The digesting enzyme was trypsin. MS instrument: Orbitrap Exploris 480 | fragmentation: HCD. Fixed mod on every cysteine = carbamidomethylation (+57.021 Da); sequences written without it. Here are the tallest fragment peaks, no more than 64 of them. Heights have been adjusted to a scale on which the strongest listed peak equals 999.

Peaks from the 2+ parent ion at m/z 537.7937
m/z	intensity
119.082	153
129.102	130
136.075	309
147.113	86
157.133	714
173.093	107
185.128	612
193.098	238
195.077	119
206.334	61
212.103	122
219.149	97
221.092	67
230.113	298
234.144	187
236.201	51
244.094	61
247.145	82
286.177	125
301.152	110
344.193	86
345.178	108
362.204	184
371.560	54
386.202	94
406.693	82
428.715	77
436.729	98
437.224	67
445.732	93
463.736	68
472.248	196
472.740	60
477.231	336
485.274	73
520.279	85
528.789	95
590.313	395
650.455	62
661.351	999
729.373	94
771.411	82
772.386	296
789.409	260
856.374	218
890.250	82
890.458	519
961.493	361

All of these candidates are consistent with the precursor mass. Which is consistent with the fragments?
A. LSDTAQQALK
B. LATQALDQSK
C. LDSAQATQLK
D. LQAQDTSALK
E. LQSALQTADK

The answer is LATQALDQSK, option B.

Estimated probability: 99%
Ions assigned: y1-H2O 129.102, y1 147.113, a2 157.133, int AT 173.093, b2 185.128, int TQ-H2O 212.103, int TQ 230.113, y2 234.144, int DQ 244.094, b3 286.177, int ATQ 301.152, y3-H2O 344.193, y3-NH3 345.178, y3 362.204, y7-H2O++ 386.202, y8-H2O++ 436.729, y8-NH3++ 437.224, y8++ 445.732, y9-H2O++ 472.248, y9-NH3++ 472.740, y4 477.231, b5 485.274, parent-H2O++ 528.789, y5 590.313, y6 661.351, y7-NH3 772.386, y7 789.409, y8 890.458, y9 961.493